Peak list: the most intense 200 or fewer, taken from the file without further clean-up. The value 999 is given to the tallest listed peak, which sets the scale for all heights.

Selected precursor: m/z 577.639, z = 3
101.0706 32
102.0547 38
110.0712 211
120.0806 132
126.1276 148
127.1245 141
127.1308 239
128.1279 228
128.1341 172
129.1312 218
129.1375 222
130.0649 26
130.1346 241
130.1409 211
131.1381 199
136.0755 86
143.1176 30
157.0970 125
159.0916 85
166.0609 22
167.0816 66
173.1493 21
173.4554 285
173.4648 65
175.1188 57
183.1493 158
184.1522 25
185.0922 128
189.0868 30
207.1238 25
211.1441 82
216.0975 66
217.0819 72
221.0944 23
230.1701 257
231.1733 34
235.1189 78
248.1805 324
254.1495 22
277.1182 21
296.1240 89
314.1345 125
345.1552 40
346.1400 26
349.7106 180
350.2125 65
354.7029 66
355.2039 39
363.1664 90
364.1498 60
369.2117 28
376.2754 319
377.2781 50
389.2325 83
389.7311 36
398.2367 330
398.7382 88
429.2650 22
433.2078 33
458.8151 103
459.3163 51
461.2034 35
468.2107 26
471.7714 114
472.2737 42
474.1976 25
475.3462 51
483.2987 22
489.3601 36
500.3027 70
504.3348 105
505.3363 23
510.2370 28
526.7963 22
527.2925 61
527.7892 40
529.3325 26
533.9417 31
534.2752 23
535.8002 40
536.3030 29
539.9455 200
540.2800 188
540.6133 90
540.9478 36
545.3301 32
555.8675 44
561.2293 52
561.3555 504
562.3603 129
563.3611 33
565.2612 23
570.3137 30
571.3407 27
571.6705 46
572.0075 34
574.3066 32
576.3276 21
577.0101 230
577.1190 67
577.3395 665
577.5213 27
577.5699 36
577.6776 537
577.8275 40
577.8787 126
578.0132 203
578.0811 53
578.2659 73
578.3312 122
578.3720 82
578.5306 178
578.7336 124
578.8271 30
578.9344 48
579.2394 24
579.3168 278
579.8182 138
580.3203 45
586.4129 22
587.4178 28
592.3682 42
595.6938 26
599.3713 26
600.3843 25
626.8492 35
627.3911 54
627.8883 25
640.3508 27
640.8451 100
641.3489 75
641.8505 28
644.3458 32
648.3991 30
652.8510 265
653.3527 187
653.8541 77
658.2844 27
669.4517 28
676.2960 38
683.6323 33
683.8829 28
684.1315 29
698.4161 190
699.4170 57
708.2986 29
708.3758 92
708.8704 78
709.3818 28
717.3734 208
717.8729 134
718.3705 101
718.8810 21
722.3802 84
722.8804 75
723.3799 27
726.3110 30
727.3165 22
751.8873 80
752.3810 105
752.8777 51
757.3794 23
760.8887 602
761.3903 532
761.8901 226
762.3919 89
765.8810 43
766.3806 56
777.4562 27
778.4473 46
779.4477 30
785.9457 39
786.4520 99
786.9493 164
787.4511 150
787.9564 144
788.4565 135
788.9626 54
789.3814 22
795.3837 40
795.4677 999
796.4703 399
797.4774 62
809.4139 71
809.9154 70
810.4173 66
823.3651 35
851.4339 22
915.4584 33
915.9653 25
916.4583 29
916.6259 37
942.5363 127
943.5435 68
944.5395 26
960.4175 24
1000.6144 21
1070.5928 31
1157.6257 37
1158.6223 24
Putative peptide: LPSEFSQFPHGQK[TMT6plex] (secure, 99%)
Modified residues: a TMT 6/10/11-plex tag on K13
Formula: C77[13C]4H120N19[15N]O22
Calculated monoisotopic mass: 1729.8991 Da
Explained intensity: 63%
Cleavages seen: 12 of 12
From protein: Semenogelin-1 (SEMG1, P04279)
Species: Homo sapiens
Observed mass: 1729.895 Da
Residues whose order the peaks leave open: none
Identified fragments: 101.0706 (Q immonium) | 102.0547 (E immonium) | 110.0712 (H immonium) | 120.0806 (F immonium) | 126.1276 (tag reporter) | 127.1245 (tag reporter) | 127.1308 (tag reporter) | 128.1279 (tag reporter) | 128.1341 (tag reporter) | 129.1312 (tag reporter) | 129.1375 (tag reporter) | 130.1346 (tag reporter) | 130.1409 (tag reporter) | 131.1381 (tag reporter) | 157.0970 (int. PS-CO) | 167.0816 (int. PS-H2O) | 183.1493 (a2+) | 184.1522 (a2+ iso1) | 185.0922 (int. PS) | 189.0868 (int. SE-CO) | 207.1238 (int. PH-CO) | 211.1441 (b2+) | 216.0975 (int. SQ) | 217.0819 (int. SE) | 230.1701 (intact tag) | 231.1733 (intact tag iso1) | 235.1189 (int. PH) | 277.1182 (int. EF) | 296.1240 (int. PSE-H2O) | 314.1345 (int. PSE) | 345.1552 (int. FSQ-H2O) | 346.1400 (int. SEF-H2O) | 349.7106 (y4++) | 350.2125 (y4++ iso1) | 363.1664 (int. FSQ) | 364.1498 (int. SEF) | 376.2754 (y1+) | 377.2781 (y1+ iso1) | 398.2367 (y5++) | 398.7382 (y5++ iso1) | 461.2034 (int. PSEF) | 471.7714 (y6++) | 472.2737 (y6++ iso1) | 504.3348 (y2+) | 505.3363 (y2+ iso1) | 510.2370 (int. FSQF) | 527.2925 (y7-NH3++) | 527.7892 (y7-NH3++ iso1) | 535.8002 (y7++) | 536.3030 (y7++ iso1) | 539.9455 (y12+++) | 540.2800 (y12+++ iso1) | 540.6133 (y12+++ iso2) | 540.9478 (y12+++ iso3) | 561.3555 (y3+) | 562.3603 (y3+ iso1) | 563.3611 (y3+ iso2) | 570.3137 (y8-H2O++) | 579.3168 (y8++) | 579.8182 (y8++ iso1) | 580.3203 (y8++ iso2) | 652.8510 (y9++) | 653.3527 (y9++ iso1) | 653.8541 (y9++ iso2) | 676.2960 (int. PSEFSQ) | 698.4161 (y4+) | 699.4170 (y4+ iso1) | 717.3734 (y10++) | 717.8729 (y10++ iso1) | 718.3705 (y10++ iso2) | 751.8873 (y11-H2O++) | 752.3810 (y11-NH3++) | 752.8777 (y11-NH3++ iso1) | 760.8887 (y11++) | 761.3903 (y11++ iso1) | 761.8901 (y11++ iso2) | 762.3919 (y11++ iso3) | 778.4473 (y5-NH3+) | 779.4477 (y5-NH3+ iso1) | 789.3814 (b7+) | 795.4677 (y5+) | 796.4703 (y5+ iso1) | 797.4774 (y5+ iso2) | 809.4139 (y12++) | 809.9154 (y12++ iso1) | 810.4173 (y12++ iso2) | 942.5363 (y6+) | 943.5435 (y6+ iso1) | 944.5395 (y6+ iso2) | 1070.5928 (y7+) | 1157.6257 (y8+) | 1158.6223 (y8+ iso1)

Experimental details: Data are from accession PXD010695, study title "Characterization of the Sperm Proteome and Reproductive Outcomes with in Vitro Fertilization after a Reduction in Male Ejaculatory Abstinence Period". Species of origin: Homo sapiens. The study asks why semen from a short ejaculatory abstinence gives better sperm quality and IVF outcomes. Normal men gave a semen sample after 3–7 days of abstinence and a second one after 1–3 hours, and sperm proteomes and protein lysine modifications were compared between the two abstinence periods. Sample details: material: sperm from semen; clinical group: normal. Enzymatic digestion was performed using trypsin. Measured on Orbitrap Fusion (HCD).